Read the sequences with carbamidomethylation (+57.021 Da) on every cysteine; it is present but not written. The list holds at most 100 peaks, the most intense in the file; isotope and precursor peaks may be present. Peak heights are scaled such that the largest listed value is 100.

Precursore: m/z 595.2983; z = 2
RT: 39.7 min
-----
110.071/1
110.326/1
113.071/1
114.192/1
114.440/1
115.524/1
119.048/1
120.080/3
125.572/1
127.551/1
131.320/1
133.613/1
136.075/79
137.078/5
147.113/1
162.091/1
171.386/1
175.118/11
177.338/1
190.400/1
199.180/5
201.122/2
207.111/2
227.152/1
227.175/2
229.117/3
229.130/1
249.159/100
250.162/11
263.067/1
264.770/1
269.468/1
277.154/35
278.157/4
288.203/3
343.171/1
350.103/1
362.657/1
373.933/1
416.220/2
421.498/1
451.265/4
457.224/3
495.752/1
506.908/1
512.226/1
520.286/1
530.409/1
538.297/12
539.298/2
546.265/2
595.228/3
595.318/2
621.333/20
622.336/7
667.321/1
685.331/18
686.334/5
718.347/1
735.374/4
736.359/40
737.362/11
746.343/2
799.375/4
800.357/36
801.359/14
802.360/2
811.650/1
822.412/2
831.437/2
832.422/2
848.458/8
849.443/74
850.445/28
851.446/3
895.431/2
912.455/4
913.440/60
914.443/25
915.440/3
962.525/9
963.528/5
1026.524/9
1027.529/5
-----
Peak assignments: {"175.118": "y1 +R", "288.203": "y2 +L", "451.265": "y3 +Y", "538.297": "y4 +S", "685.331": "y5 +M[+15.9949]", "343.171": "y5++", "800.357": "y6 +N[+0.9840]", "913.440": "y7 +L", "457.224": "y7++", "1026.524": "y8 +L", "277.154": "b2 +YL", "520.286": "y4-H2O", "621.333": "y5-CH4SO", "667.321": "y5-H2O", "736.359": "y6-CH4SO", "849.443": "y7-CH4SO", "895.431": "y7-H2O", "962.525": "y8-CH4SO", "249.159": "a2", "199.180": "internal LL-CO", "201.122": "internal LN[+0.9840]-CO", "227.175": "internal LL", "229.117": "internal LN[+0.9840]", "263.067": "internal N[+0.9840]M[+15.9949]", "350.103": "internal N[+0.9840]M[+15.9949]S", "136.075": "Y immonium", "137.078": "Y immonium M+1", "250.162": "a2 M+1", "278.157": "b2 M+1", "539.298": "y4 M+1", "622.336": "y5-CH4SO M+1", "686.334": "y5 M+1", "737.362": "y6-CH4SO M+1", "801.359": "y6 M+1", "802.360": "y6 M+2", "850.445": "y7-CH4SO M+1", "851.446": "y7-CH4SO M+2", "914.443": "y7 M+1", "915.440": "y7 M+2", "963.528": "y8-CH4SO M+1", "1027.529": "y8 M+1"}
Likeliest peptide: YLLN[+0.9840]M[+15.9949]SYLR
Certainty: very strong
Competing matches: -
Chemical formula: C54H84N12O16S
Theoretical neutral mass: 1188.5849 Da
Error: -2.4 ppm
Matched intensity: 90%
Bond coverage: 8 of 8
Source protein: SusC-like TonB-dependent receptor (Fjoh_4814, A5FAF5)
Residues: 1016-1024
Organism: Flavobacterium johnsoniae
Observed mass: 1188.582 Da
Order not shown by the fragments: none

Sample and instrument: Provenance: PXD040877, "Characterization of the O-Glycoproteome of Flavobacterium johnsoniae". The sample was prepared from Flavobacterium johnsoniae UW101. The sample: strain: UW101; extract: SDS-PAGE gel bands, trypsin digest. The proteins underwent trypsin digestion. Mass spectrometer used: Orbitrap Fusion Lumos.